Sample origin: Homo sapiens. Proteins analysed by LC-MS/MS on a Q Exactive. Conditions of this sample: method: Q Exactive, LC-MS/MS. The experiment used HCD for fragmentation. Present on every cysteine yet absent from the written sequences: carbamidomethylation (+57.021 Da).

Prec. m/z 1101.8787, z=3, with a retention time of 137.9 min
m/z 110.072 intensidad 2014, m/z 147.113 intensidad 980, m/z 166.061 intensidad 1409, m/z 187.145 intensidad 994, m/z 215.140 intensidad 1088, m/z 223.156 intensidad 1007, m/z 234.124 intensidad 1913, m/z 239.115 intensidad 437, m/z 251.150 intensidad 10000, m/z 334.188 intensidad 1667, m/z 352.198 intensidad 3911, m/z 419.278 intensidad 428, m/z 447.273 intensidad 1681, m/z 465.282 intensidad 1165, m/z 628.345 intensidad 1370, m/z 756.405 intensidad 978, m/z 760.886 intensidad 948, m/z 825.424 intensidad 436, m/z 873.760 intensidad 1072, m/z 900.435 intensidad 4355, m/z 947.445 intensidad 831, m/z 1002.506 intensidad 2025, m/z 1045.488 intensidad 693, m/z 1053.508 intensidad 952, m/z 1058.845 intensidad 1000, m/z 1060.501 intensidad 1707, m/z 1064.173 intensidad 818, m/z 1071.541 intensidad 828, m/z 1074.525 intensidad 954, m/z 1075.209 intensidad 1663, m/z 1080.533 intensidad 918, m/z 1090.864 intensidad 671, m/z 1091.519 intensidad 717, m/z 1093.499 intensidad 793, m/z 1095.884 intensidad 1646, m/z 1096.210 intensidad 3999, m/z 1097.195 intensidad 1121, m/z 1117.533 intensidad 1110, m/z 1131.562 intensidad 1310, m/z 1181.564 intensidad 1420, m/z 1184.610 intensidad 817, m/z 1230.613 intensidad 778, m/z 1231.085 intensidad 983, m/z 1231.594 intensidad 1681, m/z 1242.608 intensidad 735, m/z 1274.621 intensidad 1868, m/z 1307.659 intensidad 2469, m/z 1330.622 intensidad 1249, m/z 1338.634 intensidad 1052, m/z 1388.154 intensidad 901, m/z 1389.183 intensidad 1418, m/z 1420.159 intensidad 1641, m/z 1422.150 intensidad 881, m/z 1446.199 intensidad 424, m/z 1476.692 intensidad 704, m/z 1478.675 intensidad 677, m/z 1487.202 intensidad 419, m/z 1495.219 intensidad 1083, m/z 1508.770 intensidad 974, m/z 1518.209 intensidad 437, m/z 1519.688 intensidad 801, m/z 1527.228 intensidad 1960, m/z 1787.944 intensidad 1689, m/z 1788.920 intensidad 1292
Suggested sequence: LHTIYQSVELPETHQM[+15.9949]LLQTCRDFAEK
P(correct): 90%
Molecular formula: C144H227N39O46S2
Theoretical neutral mass: 3302.6064 Da
Share of listed intensity explained: 56%
Cleavages seen: 11 of 26
Protein match: Short-chain specific acyl-CoA dehydrogenase, mitochondrial (ACADS, P16219)
Location: 25-51
Species: Homo sapiens
Identified fragments:
* 110.07 = imm. H
* 147.11 = y(1)
* 187.15 = internal-TI-CO
* 215.14 = internal-TI
* 223.16 = a(2)
* 239.12 = internal-HT
* 251.15 = b(2)
* 334.19 = b(3)-H2O
* 352.20 = b(3)
* 447.27 = b(4)-H2O
* 465.28 = b(4)
* 628.35 = b(5)
* 756.41 = b(6)
* 825.42 = b(7)-H2O
* 947.45 = y(15)²⁺
* 1060.50 = y(17)²⁺
* 1071.54 = b(9)
* 1095.88 = prec-H2O³⁺
* 1096.21 = prec-NH3³⁺
* 1181.56 = y(19)²⁺
* 1184.61 = b(10)
* 1231.09 = y(20)²⁺
* 1231.59 = y(20)²⁺ iso1
* 1242.61 = y(21)-CH4SO²⁺
* 1274.62 = y(21)²⁺
* 1338.63 = y(22)²⁺
* 1420.16 = y(23)²⁺
* 1476.69 = y(24)²⁺
* 1518.21 = y(25)-H2O²⁺
* 1527.23 = y(25)²⁺